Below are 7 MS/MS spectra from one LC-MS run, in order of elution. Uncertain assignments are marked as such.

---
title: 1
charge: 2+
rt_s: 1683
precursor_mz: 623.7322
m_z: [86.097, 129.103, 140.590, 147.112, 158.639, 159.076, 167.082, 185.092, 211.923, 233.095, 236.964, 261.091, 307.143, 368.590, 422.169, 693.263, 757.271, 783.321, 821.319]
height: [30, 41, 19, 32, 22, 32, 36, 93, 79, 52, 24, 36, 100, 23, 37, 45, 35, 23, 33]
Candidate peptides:
1. EMTGAGMM[Oxidation]DC[Carbamidomethyl]K, probability 50%
2. EMTGAGM[Oxidation]MDC[Carbamidomethyl]K, probability 50%
The doubt is over which residue is modified.
Annotation (first sequence): y1-18 129.103; y1 147.112; a2 233.095; b2 261.091; y2 307.143; y3 422.169; y6-64 693.263; y6 757.271; y8-64 821.319

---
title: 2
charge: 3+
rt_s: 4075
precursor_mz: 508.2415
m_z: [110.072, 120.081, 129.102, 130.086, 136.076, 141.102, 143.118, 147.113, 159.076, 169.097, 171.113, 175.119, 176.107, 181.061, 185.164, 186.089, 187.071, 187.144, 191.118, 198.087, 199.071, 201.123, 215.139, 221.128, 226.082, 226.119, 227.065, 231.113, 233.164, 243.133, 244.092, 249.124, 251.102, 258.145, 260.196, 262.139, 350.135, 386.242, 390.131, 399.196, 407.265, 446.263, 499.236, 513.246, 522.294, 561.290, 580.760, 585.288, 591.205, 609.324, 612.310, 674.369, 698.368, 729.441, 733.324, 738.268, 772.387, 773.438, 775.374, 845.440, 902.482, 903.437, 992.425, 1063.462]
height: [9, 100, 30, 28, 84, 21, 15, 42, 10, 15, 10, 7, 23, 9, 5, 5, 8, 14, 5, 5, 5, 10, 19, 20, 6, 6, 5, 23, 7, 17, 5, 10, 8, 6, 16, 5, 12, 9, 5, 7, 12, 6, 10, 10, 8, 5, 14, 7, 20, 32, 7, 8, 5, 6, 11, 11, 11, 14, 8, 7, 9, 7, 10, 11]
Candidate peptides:
1. FTLPAGC[Carbamidomethyl]YVNHDK via the M+1 peak, probability 90%
Annotation: imm(H) 110.072; imm(F) 120.081; y1-18 129.102; y1-17 130.086; imm(Y) 136.076; internal PA-28 141.102; y1 147.113; internal PA 169.097; internal TL-28 187.144; internal TL 215.139; a2 221.128; internal PAG 226.119; b2-18 231.113; b2 249.124; y2 262.139; y3 399.196; y4 513.246; y10^2+ 580.760; y5 612.310; y6 775.374; y8 992.425; y9 1063.462

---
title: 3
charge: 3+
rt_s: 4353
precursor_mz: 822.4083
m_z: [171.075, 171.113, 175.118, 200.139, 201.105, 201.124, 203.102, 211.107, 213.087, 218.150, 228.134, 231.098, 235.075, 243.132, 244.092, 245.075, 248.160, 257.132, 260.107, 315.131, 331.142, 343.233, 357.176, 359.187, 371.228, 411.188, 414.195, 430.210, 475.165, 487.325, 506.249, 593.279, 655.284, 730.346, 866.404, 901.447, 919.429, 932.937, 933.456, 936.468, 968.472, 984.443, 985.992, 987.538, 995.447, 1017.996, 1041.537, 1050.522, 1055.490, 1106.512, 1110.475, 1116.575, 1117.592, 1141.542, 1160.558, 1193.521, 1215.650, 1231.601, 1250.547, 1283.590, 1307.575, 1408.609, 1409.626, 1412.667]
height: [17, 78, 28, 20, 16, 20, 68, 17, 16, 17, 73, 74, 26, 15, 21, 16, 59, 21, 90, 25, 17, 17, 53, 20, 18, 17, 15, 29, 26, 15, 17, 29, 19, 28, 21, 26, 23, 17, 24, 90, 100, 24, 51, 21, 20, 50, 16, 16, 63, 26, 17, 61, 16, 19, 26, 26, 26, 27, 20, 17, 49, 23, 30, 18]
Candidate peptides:
1. VAMQVAAM[Oxidation]RPVALDESSVSEETK via the M+1 peak, probability 85%
2. VAMQVAAMRP[Oxidation]VALDESSVSEETK via the M+1 peak, probability 5%
The doubt is over which residue is modified.
Annotation (first sequence): b2 171.113; y2 248.160; internal AMQ 331.142; y3-18 359.187; b4 430.210; y4 506.249; y5 593.279; y8 866.404; y17^2+ 932.937; b18^2+ 936.468; y18^2+ 968.472; y19-64^2+ 985.992; y9 995.447; y19^2+ 1017.996; y10 1110.475

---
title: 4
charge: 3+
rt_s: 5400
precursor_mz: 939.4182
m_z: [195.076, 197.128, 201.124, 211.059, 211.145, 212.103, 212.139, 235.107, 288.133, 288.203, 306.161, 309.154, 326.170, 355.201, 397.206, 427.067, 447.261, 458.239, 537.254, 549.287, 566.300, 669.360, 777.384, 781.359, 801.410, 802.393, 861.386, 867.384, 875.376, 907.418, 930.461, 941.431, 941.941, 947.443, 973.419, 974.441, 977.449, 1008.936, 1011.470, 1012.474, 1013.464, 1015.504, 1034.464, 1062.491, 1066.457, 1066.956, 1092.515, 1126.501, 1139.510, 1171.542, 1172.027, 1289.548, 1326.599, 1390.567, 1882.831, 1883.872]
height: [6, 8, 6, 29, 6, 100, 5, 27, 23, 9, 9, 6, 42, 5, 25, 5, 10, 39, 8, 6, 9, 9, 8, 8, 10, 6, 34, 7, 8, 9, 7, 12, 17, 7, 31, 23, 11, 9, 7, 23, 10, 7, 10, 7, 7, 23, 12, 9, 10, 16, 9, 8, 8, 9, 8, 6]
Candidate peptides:
1. DFPNPIDAPVETETYDYDKM[Oxidation]PADR via the M+1 peak, probability 90%
Annotation: a2 235.107; internal PNP 309.154; internal PID 326.170; internal PIDA 397.206; y4 458.239; b7-18 781.359; y14^2+ 875.376; y16-64^2+ 941.431; y16-64^2+ isotope 941.941; y16^2+ 973.419; y17^2+ 1008.936; y8 1011.470; y8 isotope 1012.474; y8 2nd isotope 1013.464; y18-64^2+ 1034.464; y9-64 1062.491; y18^2+ 1066.457; y18^2+ isotope 1066.956; y9 1126.501; y20^2+ 1171.542; y20^2+ isotope 1172.027; y10 1289.548; y11-64 1326.599; y11 1390.567

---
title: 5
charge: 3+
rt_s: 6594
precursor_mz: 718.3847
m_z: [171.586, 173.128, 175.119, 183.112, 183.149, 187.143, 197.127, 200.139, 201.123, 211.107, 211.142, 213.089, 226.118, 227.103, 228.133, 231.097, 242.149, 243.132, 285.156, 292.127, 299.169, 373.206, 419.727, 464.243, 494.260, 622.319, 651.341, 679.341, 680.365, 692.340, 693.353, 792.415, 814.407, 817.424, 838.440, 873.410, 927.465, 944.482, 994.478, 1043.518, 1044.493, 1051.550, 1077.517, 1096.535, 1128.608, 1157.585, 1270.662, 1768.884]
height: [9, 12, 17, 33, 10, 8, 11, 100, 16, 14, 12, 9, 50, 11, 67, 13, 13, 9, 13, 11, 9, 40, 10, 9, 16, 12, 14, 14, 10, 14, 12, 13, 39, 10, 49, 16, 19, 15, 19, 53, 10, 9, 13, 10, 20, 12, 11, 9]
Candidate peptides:
1. NIGVATTPQLTEIYQNYVK via the M+1 peak, probability 90%
Annotation: a2 200.139; b2-17 211.107; b2 228.133; b3 285.156; internal VATT 373.206; y7^2+ 464.243; y5 651.341; y6 814.407; y7 927.465; y9 1157.585; y10 1270.662; y15 1768.884

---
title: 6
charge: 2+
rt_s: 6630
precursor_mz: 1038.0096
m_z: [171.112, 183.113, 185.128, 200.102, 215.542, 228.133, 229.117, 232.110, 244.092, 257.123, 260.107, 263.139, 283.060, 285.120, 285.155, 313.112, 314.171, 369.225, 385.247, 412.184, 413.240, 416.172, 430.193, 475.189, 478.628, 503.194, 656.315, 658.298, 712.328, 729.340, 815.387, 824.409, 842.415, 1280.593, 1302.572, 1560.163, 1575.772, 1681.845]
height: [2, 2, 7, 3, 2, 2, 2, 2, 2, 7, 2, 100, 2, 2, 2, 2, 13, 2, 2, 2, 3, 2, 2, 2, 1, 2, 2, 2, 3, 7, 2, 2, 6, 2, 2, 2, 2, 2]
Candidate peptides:
1. LAEVSNDIIDQC[Carbamidomethyl]VAQGVPF, probability 90%
Annotation: internal VA 171.112; b2 185.128; internal AQ 200.102; internal EV 229.117; internal C[Carbamidomethyl]V-28 232.110; internal DQ 244.092; internal AQG 257.123; internal C[Carbamidomethyl]V 260.107; y2 263.139; internal QGV 285.155; b3 314.171; a4 385.247; b4 413.240; internal VSND 416.172; internal EVSN 430.193; internal DQC[Carbamidomethyl]V 503.194; b7 729.340; b8-18 824.409

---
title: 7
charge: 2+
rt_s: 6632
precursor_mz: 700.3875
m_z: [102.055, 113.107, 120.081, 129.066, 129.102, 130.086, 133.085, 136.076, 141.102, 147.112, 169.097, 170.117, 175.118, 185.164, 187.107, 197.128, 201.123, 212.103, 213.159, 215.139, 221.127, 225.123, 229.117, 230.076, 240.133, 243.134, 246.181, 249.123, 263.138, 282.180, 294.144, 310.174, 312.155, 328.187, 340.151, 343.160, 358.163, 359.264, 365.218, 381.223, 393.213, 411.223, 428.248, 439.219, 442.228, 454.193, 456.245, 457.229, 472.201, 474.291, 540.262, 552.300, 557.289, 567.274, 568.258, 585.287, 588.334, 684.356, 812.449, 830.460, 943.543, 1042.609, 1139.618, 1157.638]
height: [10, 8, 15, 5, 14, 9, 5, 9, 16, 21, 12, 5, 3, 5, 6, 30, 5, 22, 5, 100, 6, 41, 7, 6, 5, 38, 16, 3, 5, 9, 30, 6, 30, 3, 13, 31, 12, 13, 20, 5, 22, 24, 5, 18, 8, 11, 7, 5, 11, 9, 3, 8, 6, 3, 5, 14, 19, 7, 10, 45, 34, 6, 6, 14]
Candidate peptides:
1. ELS[Formyl]VLELNDLVK, probability 90%
Annotation: a1 102.055; y1-18 129.102; y1-17 130.086; y1 147.112; internal VL-28 185.164; internal LS[Formyl]-28 201.123; internal VL 213.159; a2 215.139; b2-18 225.123; internal LS[Formyl] 229.117; internal ND 230.076; b2 243.134; y2 246.181; internal LS[Formyl]V-18 310.174; internal LS[Formyl]V 328.187; b3-18 340.151; internal LND 343.160; b3 358.163; y3 359.264; b4-18 439.219; internal NDLV 442.228; internal LNDL 456.245; b4 457.229; internal ELND 472.201; y4 474.291; b5-18 552.300; y5 588.334; y7 830.460; y8 943.543; y9 1042.609; y10-18 1139.618; y10 1157.638

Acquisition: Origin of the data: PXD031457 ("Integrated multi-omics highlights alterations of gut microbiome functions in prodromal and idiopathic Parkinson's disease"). Conditions of this sample: organism: human gut metagenome; material: feces. Cleaved with trypsin. Acquisition instrument: Q Exactive HF.